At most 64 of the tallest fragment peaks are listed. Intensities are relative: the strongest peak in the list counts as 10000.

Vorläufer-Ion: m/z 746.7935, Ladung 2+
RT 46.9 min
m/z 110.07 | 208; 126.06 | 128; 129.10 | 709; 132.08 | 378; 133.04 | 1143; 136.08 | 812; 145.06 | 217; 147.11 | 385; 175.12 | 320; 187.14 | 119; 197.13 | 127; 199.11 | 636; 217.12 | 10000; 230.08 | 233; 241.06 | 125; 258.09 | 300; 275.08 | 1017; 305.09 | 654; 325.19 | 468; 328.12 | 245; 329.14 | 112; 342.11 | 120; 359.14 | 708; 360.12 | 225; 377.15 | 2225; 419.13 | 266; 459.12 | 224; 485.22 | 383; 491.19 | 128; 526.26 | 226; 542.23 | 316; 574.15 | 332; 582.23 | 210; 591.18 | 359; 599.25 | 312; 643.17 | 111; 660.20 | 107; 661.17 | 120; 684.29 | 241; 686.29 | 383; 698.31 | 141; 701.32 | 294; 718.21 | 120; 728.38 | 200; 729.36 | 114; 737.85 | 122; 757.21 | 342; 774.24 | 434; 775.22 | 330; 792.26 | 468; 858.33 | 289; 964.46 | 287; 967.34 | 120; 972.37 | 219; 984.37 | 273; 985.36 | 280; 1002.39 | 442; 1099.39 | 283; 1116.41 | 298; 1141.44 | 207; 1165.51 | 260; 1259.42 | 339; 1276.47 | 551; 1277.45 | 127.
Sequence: SGC[Carbamidomethyl]NGDSGGPLNC[Carbamidomethyl]PT (prob. 99%)
Molecular formula: C56H89N19O25S2
Cleavages seen: 8 of 14
Specificity: one end was not made by the enzyme
Marked peaks: 133.04 [imm. C(cam)]; 145.06 [b2]; 199.11 [y2-H2O]; 217.12 [y2]; 258.09 [C[Carbamidomethyl]P internal]; 275.08 [C[Carbamidomethyl]N internal]; 305.09 [b3]; 325.19 [PLN internal]; 359.14 [y3-H2O]; 377.15 [y3]; 419.13 [b4]; 459.12 [b5-NH3]; 485.22 [PLNC[Carbamidomethyl] internal]; 491.19 [y4]; 574.15 [b6-NH3]; 591.18 [b6]; 660.20 [b7-H2O]; 684.29 [y6-NH3]; 718.21 [b8-NH3]; 774.24 [b9-H2O]; 775.22 [b9-NH3]; 792.26 [b9]; 985.36 [b11-NH3]; 1002.39 [b11]; 1276.47 [b13]

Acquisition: Protease used: trypsin.